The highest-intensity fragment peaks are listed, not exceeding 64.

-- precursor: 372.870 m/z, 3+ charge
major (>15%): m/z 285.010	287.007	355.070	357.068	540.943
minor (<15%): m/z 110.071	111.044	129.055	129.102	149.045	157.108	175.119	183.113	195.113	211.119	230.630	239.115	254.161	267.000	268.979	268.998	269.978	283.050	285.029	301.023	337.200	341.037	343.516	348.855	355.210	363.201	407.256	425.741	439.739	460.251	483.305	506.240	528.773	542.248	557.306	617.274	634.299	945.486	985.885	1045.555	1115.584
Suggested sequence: RPTKQMREA
Match probability: 90%
Alternative assignments: none
Elemental formula: C45H81N17O14S
Calculated monoisotopic mass: 1115.5870 Da
Explained intensity: 4%
Bond coverage: 4 of 8
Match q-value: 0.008
Species: Homo sapiens
What each peak is:
* 254.16 = b2
* 337.20 = b3-H2O
* 355.21 = b3
* 483.31 = b4
* 506.24 = y4
* 617.27 = y5-NH3
* 634.30 = y5

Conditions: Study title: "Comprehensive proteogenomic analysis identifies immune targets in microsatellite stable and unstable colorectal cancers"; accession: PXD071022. This sample is of Homo sapiens origin. Sample conditions: material: primary tumor tissue (colon); clinical group: colorectal adenocarcinoma; extract: HLA class I peptides (W6/32 immunoprecipitation). Measurement was carried out with no protease digestion. Which instrument? Orbitrap Ascend.